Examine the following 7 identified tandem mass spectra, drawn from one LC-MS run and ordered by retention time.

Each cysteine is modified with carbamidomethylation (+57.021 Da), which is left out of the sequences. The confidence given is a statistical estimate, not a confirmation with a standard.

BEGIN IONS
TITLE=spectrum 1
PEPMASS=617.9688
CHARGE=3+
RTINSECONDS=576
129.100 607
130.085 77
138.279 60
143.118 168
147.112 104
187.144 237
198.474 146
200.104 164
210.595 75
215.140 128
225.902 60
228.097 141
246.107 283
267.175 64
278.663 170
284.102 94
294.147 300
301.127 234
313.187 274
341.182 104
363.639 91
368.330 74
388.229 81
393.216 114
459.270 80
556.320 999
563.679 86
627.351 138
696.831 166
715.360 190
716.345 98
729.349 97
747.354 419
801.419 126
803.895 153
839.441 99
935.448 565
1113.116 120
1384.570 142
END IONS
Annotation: y1 +K at 147.112 | y2 +M[Oxidation] at 294.147 | y3 +V at 393.216 | y12++ at 696.831 | y13++ +T at 747.354 | y14++ +L at 803.895 | b3 +SGT at 246.107 | y1-H2O at 129.100 | y1-NH3 at 130.085 | y13-CH4SO++ at 715.360 | b3-H2O at 228.097 | b4-H2O at 341.182
Rank 1: SGTLTTSETAHNMKVM[Oxidation]K
Confidence: 90%
Runners-up: -
PTMs: oxidation on M16
Bonds covered: 6 of 16

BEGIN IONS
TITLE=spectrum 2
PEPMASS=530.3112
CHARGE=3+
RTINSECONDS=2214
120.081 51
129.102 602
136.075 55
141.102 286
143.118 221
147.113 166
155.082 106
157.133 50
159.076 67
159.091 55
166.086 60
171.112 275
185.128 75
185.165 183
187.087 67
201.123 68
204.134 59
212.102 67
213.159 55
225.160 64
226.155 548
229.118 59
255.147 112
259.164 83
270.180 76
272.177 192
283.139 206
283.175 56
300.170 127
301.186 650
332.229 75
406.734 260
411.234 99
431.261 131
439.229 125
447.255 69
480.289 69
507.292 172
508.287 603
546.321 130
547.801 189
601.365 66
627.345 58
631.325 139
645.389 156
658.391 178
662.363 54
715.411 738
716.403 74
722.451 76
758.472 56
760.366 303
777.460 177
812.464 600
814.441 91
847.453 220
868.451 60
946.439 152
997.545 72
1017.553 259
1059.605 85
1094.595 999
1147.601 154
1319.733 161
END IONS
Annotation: y1 +K at 147.113 | y5 at 431.261 | y7 +GL at 601.365 | y7++ at 301.186 | y8 +G at 658.391 | y9 +G at 715.411 | y10 +P at 812.464 | y10++ at 406.734 | y13 +GGA at 997.545 | y14 +P at 1094.595 | y14++ at 547.801 | y16 +PK at 1319.733 | b2 +LG at 171.112 | b3 +V at 270.180 | b9 at 777.460 | y1-H2O at 129.102 | a2 at 143.118 | internal-PG at 155.082 | internal-PGG at 212.102 | internal-PK at 226.155 | internal-PGGA at 283.139 | internal-KPG at 283.175 | internal-PGGGLG at 439.229 | internal-PKPGGA at 508.287
Rank 1: LGVPKPGGAPGGGLGGGIK
Confidence: 99%
Runners-up: -
PTMs: none
Bonds covered: 10 of 18

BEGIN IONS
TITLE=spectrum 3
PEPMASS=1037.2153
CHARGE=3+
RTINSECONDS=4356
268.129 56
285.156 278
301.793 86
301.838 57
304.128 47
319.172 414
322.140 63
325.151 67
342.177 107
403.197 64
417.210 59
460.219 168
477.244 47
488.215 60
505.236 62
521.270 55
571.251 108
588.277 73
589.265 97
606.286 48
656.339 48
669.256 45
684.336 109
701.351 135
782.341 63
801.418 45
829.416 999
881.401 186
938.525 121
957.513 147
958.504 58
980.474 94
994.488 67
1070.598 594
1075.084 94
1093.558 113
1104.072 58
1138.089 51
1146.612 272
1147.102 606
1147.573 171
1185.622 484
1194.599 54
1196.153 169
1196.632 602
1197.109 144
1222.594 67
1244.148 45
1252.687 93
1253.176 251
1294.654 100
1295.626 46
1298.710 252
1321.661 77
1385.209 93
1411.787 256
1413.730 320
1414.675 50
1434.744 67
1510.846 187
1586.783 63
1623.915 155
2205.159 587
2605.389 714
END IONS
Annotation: y3 +GSR at 319.172 | y8 at 829.416 | y9 +K at 957.513 | y10 +L at 1070.598 | y11 +D at 1185.622 | y12 +I at 1298.710 | y13 +L at 1411.787 | y14 +V at 1510.846 | y15 +L at 1623.915 | y21 at 2205.159 | y22++ +S at 1146.612 | y23++ +V at 1196.153 | y24++ +I at 1252.687 | y25 +T at 2605.389 | b3 +NGL at 285.156 | b4 +G at 342.177 | b5 +Y at 505.236 | b6 +T at 606.286 | y22-NH3++ at 1138.089 | y24-NH3++ at 1244.148 | b3-NH3 at 268.129 | b4-NH3 at 325.151 | b5-NH3 at 488.215 | b6-H2O at 588.277 | b6-NH3 at 589.265 | b7-H2O at 701.351 | b8-NH3 at 801.418 | a5 at 477.244 | internal-GYT-H2O at 304.128 | internal-GYT at 322.140
Rank 1: NGLGYTIVSGGTDNHLVLIDLKPQGIDGSR
Confidence: 99%
Runners-up: -
PTMs: none
Bonds covered: 16 of 29

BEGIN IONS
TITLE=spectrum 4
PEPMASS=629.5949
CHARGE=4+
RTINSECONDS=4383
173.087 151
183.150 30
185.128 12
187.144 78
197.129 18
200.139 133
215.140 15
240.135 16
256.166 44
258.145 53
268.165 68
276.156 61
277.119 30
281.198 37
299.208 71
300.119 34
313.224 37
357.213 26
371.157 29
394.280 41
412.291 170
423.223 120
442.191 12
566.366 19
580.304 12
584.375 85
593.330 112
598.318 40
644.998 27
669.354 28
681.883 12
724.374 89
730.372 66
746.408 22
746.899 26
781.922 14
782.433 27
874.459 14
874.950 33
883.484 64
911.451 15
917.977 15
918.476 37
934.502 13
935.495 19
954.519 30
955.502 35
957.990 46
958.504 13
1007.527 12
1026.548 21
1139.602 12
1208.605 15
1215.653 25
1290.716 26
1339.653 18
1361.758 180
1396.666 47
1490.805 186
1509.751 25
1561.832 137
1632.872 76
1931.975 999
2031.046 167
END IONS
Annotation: y2 +EK at 276.156 | y3 +F at 423.223 | y5 +GI at 593.330 | y6 +M at 724.374 | y8 +PL at 934.502 | y11 +LRS at 1290.716 | y12 +A at 1361.758 | y13 +E at 1490.805 | y14 +A at 1561.832 | y15 +A at 1632.872 | y16++ +D at 874.459 | y17++ +S at 917.977 | y18 +P at 1931.975 | y19 +V at 2031.046 | b4 at 357.213 | b6 +KV at 584.375 | b9 +PSD at 883.484 | b10 +A at 954.519 | y2-H2O at 258.145 | y18-NH3++ at 957.990 | y19-NH3++ at 1007.527 | b3-H2O at 268.165 | b6-H2O at 566.366 | b13-NH3 at 1208.605 | b16-H2O++ at 782.433 | internal-IA at 185.128 | internal-TI-CO at 187.144 | internal-VP at 197.129 | internal-AK at 200.139 | internal-TI at 215.140 | internal-FE at 277.119 | internal-AKV at 299.208 | internal-PSD at 300.119 | internal-IAK at 313.224 | internal-PSDA at 371.157 | internal-IAKV at 412.291 | internal-PSDAA at 442.191
Rank 1: ATIAKVPSDAAEALRSPLMGIFEK
Confidence: 99%
Runners-up: -
PTMs: none
Bonds covered: 15 of 23

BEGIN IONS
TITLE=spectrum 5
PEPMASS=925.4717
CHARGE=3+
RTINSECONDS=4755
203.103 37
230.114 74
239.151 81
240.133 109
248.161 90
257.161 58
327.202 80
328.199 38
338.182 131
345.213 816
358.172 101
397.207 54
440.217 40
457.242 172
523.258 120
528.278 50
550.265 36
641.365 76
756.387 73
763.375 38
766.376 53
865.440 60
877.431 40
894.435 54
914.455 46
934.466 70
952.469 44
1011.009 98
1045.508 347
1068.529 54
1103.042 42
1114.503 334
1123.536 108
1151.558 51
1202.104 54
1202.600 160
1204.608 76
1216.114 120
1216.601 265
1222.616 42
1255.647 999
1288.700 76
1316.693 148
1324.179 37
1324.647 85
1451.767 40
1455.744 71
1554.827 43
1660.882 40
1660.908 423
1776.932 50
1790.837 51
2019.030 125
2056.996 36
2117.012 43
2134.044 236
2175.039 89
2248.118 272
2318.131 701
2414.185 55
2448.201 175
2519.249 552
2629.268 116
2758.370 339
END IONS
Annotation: y2 +TK at 248.161 | y3 +P at 345.213 | y14 at 1660.908 | y17 +NED at 2019.030 | y18 +D at 2134.044 | b2 +KQ at 257.161 | b3 +A at 328.199 | b4 +E at 457.242 | b5 +A at 528.278 | b6 +L at 641.365 | b7 +D at 756.387 | b10 +NED at 1114.503 | b12 +PI at 1324.647 | y3-H2O at 327.202 | y18-NH3 at 2117.012 | y23-NH3 at 2629.268 | b2-H2O at 239.151 | b2-NH3 at 240.133 | b4-NH3 at 440.217 | internal-DPIA at 397.207
Rank 1: KQAEALDNEDPIAFIRDEFNIPTK
Confidence: 90%
Runners-up: -
PTMs: none
Bonds covered: 10 of 23

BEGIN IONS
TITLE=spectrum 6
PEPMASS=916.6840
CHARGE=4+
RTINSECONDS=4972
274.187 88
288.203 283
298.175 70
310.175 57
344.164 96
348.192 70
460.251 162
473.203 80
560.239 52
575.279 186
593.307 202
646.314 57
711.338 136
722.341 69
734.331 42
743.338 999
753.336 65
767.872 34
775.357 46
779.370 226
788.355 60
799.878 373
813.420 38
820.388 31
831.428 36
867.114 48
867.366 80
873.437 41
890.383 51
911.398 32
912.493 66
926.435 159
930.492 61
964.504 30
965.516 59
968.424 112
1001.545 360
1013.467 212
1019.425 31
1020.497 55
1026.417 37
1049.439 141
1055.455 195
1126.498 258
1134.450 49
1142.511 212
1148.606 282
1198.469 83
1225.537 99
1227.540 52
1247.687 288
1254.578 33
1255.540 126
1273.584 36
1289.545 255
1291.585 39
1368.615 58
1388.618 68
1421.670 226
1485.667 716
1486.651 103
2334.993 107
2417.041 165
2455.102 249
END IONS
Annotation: y2 +YK at 310.175 | y4 +PW at 593.307 | y5 +C at 753.336 | y6 +N at 867.366 | y7 +T at 968.424 | y8 +S at 1055.455 | y9 +A at 1126.498 | y10 +E at 1255.540 | y11 +L at 1368.615 | y21 at 2417.041 | b8 at 831.428 | b9 +V at 930.492 | b10 +A at 1001.545 | b11 +F at 1148.606 | b12 +V at 1247.687 | b8-H2O at 813.420 | b9-H2O at 912.493 | internal-PIS at 298.175
Rank 1: KVGYNPATVAFVPISGFNGDNM[Oxidation]LEASTNCPWYK
Confidence: 90%
Runners-up: -
PTMs: oxidation on M22
Bonds covered: 14 of 32

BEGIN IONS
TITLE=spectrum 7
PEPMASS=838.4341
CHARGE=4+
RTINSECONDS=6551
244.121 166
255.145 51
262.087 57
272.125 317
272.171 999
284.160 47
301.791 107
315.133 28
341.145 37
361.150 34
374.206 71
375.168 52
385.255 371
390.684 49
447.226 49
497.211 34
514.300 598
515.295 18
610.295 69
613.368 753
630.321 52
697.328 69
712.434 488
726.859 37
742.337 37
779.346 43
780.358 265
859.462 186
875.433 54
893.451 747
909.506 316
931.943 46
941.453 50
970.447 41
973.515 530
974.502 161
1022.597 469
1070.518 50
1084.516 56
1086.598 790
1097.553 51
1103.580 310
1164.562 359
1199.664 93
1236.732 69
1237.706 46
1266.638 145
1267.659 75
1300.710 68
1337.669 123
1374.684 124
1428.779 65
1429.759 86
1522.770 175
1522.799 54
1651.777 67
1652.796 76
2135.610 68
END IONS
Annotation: y2 +PR at 272.171 | y3 +I at 385.255 | y4 +E at 514.300 | y5 +V at 613.368 | y6 +V at 712.434 | y7 +M[Oxidation] at 859.462 | y8 +N at 973.515 | y9 +L at 1086.598 | y10 +I at 1199.664 | y11 +T at 1300.710 | y12 +Q at 1428.779 | b3 +DGV at 272.125 | b11 at 1164.562 | b13 +PL at 1374.684 | y2-NH3 at 255.145 | y8-CH4SO at 909.506 | y9-CH4SO at 1022.597 | y11-CH4SO at 1236.732 | y22-H2O++ at 1267.659 | internal-NM[Oxidation] at 262.087 | internal-PVS at 284.160 | internal-NM[Oxidation]V at 361.150 | internal-PLY at 374.206 | internal-LNM[Oxidation] at 375.168 | internal-PFHD at 497.211 | internal-PFHDI at 610.295 | internal-PLYANA at 630.321
Rank 1: DGVPVSPFHDIPLYANAEQTILNM[Oxidation]VVEIPR
Confidence: 90%
Runners-up: -
PTMs: oxidation on M24
Bonds covered: 14 of 29

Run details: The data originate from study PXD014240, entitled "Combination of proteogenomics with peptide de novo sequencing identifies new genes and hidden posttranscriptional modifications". Organism of origin: Sordaria macrospora. Sample conditions: strain: R19027 (wild type); genotype: wild type; genome: PRJNA391581; material: mycelium; time: 7 days; medium: BMM liquid medium; method: trypsin digestion, pH 8. Digest: trypsin.